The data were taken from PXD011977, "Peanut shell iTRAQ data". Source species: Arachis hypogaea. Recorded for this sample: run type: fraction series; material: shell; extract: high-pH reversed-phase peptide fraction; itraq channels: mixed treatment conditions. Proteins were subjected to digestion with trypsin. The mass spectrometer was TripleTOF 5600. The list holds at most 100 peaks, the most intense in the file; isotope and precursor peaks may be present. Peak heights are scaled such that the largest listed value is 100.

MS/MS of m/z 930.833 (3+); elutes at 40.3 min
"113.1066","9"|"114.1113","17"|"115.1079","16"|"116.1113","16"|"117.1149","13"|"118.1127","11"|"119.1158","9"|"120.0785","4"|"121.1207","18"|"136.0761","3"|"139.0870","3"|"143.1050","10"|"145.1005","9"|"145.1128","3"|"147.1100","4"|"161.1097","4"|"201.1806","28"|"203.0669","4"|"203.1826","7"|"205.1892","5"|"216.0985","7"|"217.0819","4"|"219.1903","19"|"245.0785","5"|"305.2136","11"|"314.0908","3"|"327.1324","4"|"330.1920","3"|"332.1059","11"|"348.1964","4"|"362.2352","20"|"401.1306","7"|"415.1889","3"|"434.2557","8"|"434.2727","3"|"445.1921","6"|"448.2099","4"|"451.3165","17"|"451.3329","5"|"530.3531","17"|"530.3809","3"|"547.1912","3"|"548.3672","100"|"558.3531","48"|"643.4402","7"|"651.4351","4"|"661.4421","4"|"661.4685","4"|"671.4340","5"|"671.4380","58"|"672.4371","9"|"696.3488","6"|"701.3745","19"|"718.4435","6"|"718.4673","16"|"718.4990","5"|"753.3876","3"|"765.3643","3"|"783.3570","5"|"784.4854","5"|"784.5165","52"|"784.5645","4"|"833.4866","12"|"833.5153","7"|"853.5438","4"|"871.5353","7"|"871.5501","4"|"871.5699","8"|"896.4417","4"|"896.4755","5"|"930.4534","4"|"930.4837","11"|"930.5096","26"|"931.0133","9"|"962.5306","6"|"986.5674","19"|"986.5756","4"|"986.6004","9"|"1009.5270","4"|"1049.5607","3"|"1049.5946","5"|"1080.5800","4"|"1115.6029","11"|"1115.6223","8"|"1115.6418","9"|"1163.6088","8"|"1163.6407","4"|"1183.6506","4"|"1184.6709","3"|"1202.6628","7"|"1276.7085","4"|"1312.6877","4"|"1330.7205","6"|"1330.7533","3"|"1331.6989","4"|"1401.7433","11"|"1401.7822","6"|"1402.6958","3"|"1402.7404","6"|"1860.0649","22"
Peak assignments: 451.3165 y1+, 548.3672 y2+, 661.4421 y3+, 718.4673 y4+, 833.5153 y5+, 962.5306 y6+, 1049.5946 y7+, 1163.6088 y8+, 1276.7085 y9+, 362.2352 b1+, 558.3531 b3+, 671.4380 b4+, 784.5165 b5+, 871.5501 b6+, 986.5756 b7+, 1115.6223 b8+, 1202.6628 b9+, 1330.7205 b10+, 1401.7433 b11+, 434.2727 y1-NH3+, 643.4402 y3-H2O+, 853.5438 b6-H2O+, 1184.6709 b9-H2O+, 1312.6877 b10-H2O+, 530.3531 a3+, 203.0669 SD internal, 216.0985 SQ internal, 217.0819 ES internal, 245.0785 DE internal, 332.1059 SDE internal, 445.1921 LSDE internal, 305.2136 cleaved tag, 113.1066 tag reporter, 114.1113 tag reporter, 115.1079 tag reporter, 116.1113 tag reporter, 117.1149 tag reporter, 118.1127 tag reporter, 119.1158 tag reporter, 121.1207 tag reporter, 672.4371 b4+ isotope, 1402.7404 b11+ isotope
Possible sequences:
1) [iTRAQ8plex]-GPVLLSDESQALLNSEN[Deamidated]GLPK[iTRAQ8plex] (99%)
Share of listed intensity explained: 59%; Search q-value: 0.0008; Neutral mass: 2789.477 Da; Order not shown by the fragments: P2-V3